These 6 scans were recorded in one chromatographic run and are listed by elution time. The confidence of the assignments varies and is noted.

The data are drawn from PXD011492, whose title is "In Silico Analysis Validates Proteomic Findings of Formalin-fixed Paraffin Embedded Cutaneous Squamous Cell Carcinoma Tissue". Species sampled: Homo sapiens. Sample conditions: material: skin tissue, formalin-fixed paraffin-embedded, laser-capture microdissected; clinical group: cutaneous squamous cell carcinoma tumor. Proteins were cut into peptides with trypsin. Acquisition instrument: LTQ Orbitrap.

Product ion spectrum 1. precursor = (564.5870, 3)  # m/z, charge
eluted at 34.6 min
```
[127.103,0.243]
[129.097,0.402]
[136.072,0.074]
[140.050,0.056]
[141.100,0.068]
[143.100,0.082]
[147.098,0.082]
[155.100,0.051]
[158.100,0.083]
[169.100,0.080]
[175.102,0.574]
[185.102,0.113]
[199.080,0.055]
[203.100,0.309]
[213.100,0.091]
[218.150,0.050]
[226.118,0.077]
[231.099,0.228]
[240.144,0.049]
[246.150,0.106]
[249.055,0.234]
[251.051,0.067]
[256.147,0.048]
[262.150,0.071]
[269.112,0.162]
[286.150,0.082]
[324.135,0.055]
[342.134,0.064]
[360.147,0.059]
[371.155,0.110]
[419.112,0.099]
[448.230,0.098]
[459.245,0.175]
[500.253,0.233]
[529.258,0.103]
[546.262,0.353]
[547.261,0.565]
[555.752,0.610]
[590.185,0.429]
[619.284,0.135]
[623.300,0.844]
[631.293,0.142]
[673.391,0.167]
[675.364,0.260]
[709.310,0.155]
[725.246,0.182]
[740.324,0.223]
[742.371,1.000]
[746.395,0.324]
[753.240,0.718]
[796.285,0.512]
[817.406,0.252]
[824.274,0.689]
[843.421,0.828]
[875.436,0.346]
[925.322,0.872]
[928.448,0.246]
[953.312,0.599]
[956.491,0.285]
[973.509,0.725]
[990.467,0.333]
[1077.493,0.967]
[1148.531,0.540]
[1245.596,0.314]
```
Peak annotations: 218.150 (y2 +AK); 675.364 (y6); 746.395 (y7 +A); 875.436 (y8 +E); 990.467 (y9 +D); 1077.493 (y10 +S); 1148.531 (y11 +A); 1245.596 (y12 +P); 623.300 (y12++); 231.099 (b2 +TE); 360.147 (b3 +E); 342.134 (b3-H2O); 203.100 (a2); 371.155 (int PASD)
Peptide candidates: {"TEESPASDEAGEK[Methyl]EAK": "70%", "TEESPASDEAGE[Methyl]KEAK": "10%", "TEESPASDEAGEKE[Methyl]AK": "10%"}
The site of the modification is ambiguous.
Taxon: Homo sapiens; Precursor neutral mass: 1690.739 Da

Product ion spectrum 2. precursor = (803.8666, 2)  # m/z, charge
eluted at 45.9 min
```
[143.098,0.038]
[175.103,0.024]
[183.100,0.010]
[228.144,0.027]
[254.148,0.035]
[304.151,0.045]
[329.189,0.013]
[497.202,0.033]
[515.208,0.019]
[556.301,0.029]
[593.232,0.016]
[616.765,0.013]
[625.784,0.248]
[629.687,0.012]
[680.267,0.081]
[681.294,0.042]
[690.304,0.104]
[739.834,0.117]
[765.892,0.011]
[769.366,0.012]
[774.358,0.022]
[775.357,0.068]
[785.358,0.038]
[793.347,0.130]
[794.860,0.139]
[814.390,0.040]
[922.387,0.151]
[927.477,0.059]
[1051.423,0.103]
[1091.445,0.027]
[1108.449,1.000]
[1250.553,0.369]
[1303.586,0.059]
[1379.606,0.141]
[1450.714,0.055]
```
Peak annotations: 593.232 (y4); 680.267 (y5 +S); 793.347 (y6 +L); 922.387 (y7 +E); 1051.423 (y8 +E); 1108.449 (y9 +G); 1250.553 (y10 +K[Methyl]); 625.784 (y10++); 1379.606 (y11 +E); 690.304 (y11++); 739.834 (y12++ +V); 775.357 (y13++ +A); 556.301 (b6); 814.390 (b8 +EE); 927.477 (b9 +L); 1303.586 (b12 +SC[Carbamidomethyl]E); 681.294 (y11-H2O++); 794.860 (precursor-H2O++)
Peptide candidates: {"GAVEK[Methyl]GEELSC[Carbamidomethyl]EER": "90%"}
Modified residues: methylation on K5 and carbamidomethylation on C11; Monoisotopic mass: 1605.7305 Da; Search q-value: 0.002; Taxon: Homo sapiens; Precursor neutral mass: 1605.719 Da

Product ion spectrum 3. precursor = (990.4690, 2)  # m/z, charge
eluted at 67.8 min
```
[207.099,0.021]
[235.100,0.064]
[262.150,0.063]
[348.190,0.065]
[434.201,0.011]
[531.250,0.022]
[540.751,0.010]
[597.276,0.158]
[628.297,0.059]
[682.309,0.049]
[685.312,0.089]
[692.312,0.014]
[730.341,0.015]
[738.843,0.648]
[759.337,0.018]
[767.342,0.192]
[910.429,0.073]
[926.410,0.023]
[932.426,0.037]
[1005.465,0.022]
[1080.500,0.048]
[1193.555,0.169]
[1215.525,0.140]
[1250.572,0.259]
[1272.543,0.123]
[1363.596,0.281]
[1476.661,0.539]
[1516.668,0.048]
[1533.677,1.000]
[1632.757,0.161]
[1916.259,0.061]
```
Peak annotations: 262.150 (y2 +SR); 434.201 (y4 +GD); 531.250 (y5 +P); 628.297 (y6 +P); 685.312 (y7 +G); 910.429 (y9 +PQ); 1080.500 (y11 +P[Oxidation]G); 540.751 (y11++); 1193.555 (y12 +P[Oxidation]); 597.276 (y12++); 1250.572 (y13 +G); 1363.596 (y14 +P[Oxidation]); 682.309 (y14++); 1476.661 (y15 +P[Oxidation]); 738.843 (y15++); 1533.677 (y16 +G); 767.342 (y16++); 1632.757 (y17 +V); 348.190 (b3 +SFI); 1516.668 (y16-NH3)
Peptide candidates: {"SFIVGP[Oxidation]P[Oxidation]GP[Oxidation]P[Oxidation]GPQGPPGDSR": "75%"}
Precursor neutral mass: 1978.923 Da

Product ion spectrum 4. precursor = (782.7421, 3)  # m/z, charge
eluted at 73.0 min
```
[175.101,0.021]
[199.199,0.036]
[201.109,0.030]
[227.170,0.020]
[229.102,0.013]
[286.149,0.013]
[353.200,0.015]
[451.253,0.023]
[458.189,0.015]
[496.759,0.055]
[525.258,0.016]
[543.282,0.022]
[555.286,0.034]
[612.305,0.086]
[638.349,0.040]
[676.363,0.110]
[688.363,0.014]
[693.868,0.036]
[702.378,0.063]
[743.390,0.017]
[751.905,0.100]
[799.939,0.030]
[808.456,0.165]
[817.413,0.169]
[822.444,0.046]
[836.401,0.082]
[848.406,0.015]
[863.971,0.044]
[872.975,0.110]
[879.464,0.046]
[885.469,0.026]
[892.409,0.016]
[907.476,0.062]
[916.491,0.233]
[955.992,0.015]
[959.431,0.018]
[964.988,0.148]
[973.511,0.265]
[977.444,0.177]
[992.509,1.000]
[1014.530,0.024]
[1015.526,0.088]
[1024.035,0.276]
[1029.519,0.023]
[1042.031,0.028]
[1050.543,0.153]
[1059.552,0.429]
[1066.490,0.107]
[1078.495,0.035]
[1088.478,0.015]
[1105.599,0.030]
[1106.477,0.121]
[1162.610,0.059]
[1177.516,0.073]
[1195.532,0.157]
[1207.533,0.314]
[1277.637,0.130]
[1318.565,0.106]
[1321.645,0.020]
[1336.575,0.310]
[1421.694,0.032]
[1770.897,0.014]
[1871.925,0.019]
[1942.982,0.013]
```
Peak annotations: 638.349 (y11++); 702.378 (y12++ +Q); 751.905 (y13++ +V); 808.456 (y14++ +L); 872.975 (y15++ +E); 916.491 (y16++ +S); 973.511 (y17++ +N); 1024.035 (y18++ +T); 1059.552 (y19++ +A); 885.469 (y7-NH3); 693.868 (y12-NH3++); 799.939 (y14-NH3++); 863.971 (y15-H2O++); 1015.526 (y18-NH3++); 1050.543 (y19-H2O++)
Peptide candidates: {"EVATNSELVQSGK[Methyl]SEISELRR": "35%"}
Precursor neutral mass: 2345.204 Da

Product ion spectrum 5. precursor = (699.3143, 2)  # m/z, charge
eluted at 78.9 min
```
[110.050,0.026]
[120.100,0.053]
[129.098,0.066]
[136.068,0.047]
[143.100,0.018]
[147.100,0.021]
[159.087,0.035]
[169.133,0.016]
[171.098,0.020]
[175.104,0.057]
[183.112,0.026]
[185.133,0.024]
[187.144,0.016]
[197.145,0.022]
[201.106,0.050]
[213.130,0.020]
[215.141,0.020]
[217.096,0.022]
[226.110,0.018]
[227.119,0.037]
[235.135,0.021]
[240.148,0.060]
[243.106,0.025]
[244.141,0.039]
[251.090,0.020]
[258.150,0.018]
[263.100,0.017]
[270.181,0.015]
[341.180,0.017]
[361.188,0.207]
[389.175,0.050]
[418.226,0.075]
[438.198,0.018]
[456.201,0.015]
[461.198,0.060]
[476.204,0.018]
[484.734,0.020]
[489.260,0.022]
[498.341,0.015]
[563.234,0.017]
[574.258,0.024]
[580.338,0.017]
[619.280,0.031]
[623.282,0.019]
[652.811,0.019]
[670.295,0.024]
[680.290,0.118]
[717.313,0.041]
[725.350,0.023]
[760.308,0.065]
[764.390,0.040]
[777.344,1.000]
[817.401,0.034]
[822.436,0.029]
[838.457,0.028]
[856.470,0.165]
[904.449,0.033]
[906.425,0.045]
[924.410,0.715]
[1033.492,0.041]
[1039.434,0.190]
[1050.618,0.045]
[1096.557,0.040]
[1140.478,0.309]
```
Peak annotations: 476.204 (y3 +DE[Carbamidomethyl]R); 680.290 (y5 +GF); 777.344 (y6 +P); 389.175 (y6++); 924.410 (y7 +F); 1039.434 (y8 +D); 1140.478 (y9 +T); 760.308 (y6-NH3); 341.180 (b4-H2O); 456.201 (b5-H2O); 263.100 (int DF); 461.198 (int TDFP)
Peptide candidates: {"GTVTDFPGFDE[Carbamidomethyl]R": "50%", "GTVTDFPGFD[Carbamidomethyl]ER": "25%"}
The site of the modification is ambiguous.
Precursor neutral mass: 1396.614 Da

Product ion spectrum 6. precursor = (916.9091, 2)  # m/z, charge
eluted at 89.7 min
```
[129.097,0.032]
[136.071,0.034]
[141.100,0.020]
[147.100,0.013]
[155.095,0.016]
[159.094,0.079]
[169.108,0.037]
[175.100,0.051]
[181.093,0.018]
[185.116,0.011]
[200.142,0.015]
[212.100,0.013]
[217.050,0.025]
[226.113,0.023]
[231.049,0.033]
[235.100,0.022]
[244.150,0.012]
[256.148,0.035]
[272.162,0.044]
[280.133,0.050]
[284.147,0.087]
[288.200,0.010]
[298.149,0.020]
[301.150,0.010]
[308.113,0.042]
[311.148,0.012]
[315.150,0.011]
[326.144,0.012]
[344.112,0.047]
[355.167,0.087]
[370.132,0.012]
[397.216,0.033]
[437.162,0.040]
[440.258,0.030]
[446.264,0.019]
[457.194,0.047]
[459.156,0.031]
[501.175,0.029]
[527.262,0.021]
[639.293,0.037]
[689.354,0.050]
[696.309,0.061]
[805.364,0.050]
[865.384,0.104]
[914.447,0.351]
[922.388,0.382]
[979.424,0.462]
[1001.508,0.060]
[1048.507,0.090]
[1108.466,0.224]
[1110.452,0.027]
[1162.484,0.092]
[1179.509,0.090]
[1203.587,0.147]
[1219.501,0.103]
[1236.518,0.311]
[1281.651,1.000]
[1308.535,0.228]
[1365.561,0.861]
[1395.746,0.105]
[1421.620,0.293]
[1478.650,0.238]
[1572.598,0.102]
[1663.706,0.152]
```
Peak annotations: 696.309 (y4); 979.424 (y7 +GPE); 1108.466 (y8 +E); 1236.518 (y9 +Q); 1365.561 (y10 +E); 1478.650 (y11 +I); 1219.501 (y9-NH3); 141.100 (a2); 159.094 (imm(W))
Peptide candidates: {"APWIEQEGPEYWD[Carbamidomethyl]R": "50%", "APWIEQEGPE[Carbamidomethyl]YWDR": "15%"}
The site of the modification is ambiguous.
Precursor neutral mass: 1831.804 Da